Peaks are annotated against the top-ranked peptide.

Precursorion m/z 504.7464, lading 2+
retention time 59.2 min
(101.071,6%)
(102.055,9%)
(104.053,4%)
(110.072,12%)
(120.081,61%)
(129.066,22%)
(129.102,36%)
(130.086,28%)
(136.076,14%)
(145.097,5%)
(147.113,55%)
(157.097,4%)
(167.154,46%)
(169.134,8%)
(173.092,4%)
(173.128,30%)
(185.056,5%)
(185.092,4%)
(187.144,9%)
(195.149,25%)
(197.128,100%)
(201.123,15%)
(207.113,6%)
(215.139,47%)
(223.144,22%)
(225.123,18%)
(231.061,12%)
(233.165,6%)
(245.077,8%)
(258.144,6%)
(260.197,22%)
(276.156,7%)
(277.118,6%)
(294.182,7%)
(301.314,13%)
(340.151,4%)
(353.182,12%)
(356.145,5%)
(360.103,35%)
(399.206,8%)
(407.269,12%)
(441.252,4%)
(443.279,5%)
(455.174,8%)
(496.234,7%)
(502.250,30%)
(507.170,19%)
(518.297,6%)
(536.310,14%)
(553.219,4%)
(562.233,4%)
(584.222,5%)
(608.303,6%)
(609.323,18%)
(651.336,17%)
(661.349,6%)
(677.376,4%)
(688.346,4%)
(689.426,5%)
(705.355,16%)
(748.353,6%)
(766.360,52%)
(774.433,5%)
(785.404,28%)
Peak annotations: 147.113 -> y1 +K; 260.197 -> y2 +I; 407.269 -> y3 +F; 536.310 -> y4 +E; 651.336 -> y5 +D; 766.360 -> y6 +D; 129.102 -> y1-H2O; 130.086 -> y1-NH3; 518.297 -> y4-H2O; 748.353 -> y6-H2O; 225.123 -> b2-H2O; 340.151 -> b3-H2O; 455.174 -> b4-H2O; 584.222 -> b5-H2O; 102.055 -> a1; 215.139 -> a2; 496.234 -> p-NH3^2; 360.103 -> int. DDE; 507.170 -> int. DDEF; 120.081 -> immonium F
Sequences that fit: {"EIDDEFIK": 0.99}
Monoisotopic mass: 1007.4811 Da
Mass error: -2.9 ppm
Bonds covered: 6 of 7
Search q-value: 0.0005
Taxon: Mus musculus
Measured neutral mass: 1007.478 Da

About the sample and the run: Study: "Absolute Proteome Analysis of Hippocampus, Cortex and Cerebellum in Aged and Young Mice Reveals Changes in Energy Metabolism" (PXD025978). Sample source (organism): Mus musculus. Conditions of this sample: strain: C57BL/10J; extract: SDS lysate, MED FASP LysC and trypsin digest. Proteolytic enzyme: trypsin. Fragmentation by HCD; spectra measured on Q Exactive HF.